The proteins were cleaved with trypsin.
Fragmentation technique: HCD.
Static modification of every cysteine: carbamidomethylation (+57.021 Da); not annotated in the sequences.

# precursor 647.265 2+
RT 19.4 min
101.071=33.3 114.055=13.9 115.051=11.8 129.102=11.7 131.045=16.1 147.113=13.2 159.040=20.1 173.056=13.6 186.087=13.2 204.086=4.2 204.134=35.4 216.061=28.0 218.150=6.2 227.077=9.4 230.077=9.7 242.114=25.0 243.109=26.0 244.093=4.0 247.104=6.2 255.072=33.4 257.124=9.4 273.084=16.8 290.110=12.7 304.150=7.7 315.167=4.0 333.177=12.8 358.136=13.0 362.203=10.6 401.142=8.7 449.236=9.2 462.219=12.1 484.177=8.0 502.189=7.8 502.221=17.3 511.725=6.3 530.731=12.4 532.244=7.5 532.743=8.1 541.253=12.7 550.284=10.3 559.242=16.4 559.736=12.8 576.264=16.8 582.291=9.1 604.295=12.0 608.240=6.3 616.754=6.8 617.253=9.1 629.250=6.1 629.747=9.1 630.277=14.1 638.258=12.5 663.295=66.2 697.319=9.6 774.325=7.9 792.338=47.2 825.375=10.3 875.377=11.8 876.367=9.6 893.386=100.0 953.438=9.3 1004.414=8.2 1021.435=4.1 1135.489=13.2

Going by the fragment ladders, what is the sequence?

The precursor at m/z 647.265 with charge 2+ has a neutral mass of 1292.515 Da.

y series, C-terminal end first, starting from the mass of water plus a proton (19.018):
y1 147.113: +128.095 = K
y2 204.134: +57.021 = G
y3 333.177: +129.043 = E
y4 462.219: +129.042 = E
y5 576.264: +114.045 = N
y6 663.295: +87.031 = S
y7 792.338: +129.043 = E
y8 893.386: +101.048 = T
y9 1021.435: +128.049 = Q
y? 1135.489: +114.054 = tentatively N, or G + G
Going from the last y ion to the whole peptide (MH+): 158.03 = D with the terminal +43.01

Starting from a proton (1.007), the b series reads from the N-terminus:
b1 159.040: +158.033 = D with the terminal +43.01
b2 216.061: +57.021 = G
b3 273.084: +57.023 = G
b4 401.142: +128.058 = Q
b5 502.189: +101.047 = T

The assignment is (+43.01)-DGGQTESNEEGK, and calculation gives its mass as 1292.512 Da.

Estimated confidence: 0.99
Fragment assignments: 147.113 -> y1, 204.134 -> y2, 333.177 -> y3, 462.219 -> y4, 576.264 -> y5, 663.295 -> y6, 792.338 -> y7, 893.386 -> y8, 1021.435 -> y9, 1135.489 -> y11, 159.040 -> b1, 216.061 -> b2, 273.084 -> b3, 401.142 -> b4, 502.189 -> b5, 129.102 -> y1-H2O, 315.167 -> y3-H2O, 559.242 -> y5-NH3, 774.325 -> y7-H2O, 875.377 -> y8-H2O, 876.367 -> y8-NH3, 1004.414 -> y9-NH3, 502.221 -> y9-H2O²⁺, 530.731 -> y10-H2O²⁺, 559.736 -> y11-NH3²⁺, 255.072 -> b3-H2O, 484.177 -> b5-H2O, 131.045 -> a1, 638.258 -> p-H2O²⁺, 115.051 -> int. GG, 186.087 -> int. GQ, 243.109 -> int. GGQ, 244.093 -> int. NE, 101.071 -> Q immonium